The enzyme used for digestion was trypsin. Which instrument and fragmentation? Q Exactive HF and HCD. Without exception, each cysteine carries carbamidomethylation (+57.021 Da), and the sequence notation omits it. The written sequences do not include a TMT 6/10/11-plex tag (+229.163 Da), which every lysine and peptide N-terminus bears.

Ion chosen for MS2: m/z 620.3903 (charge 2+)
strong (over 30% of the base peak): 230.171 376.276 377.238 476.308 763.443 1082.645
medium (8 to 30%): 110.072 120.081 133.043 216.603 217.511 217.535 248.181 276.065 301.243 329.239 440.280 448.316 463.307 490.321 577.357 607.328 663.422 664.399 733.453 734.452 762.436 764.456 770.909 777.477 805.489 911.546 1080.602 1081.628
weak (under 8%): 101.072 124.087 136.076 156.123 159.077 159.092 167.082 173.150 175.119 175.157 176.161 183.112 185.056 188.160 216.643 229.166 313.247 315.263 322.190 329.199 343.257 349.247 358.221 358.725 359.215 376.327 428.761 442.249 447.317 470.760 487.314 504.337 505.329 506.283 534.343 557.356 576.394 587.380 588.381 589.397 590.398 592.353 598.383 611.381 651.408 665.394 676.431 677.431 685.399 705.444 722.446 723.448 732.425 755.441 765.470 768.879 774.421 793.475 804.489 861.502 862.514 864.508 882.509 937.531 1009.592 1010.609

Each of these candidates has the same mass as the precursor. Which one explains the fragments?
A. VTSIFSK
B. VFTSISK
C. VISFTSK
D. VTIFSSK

B fits best.

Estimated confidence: high
Annotation: 120.081 is immonium F, 230.171 is intact tag, 301.243 is a1, 329.239 is b1, 376.276 is y1, 448.316 is a2, 463.307 is y2, 476.308 is b2, 576.394 is y3, 577.357 is b3, 611.381 is p-H2O++, 663.422 is y4, 664.399 is b4, 764.456 is y5, 777.477 is b5, 864.508 is b6, 911.546 is y6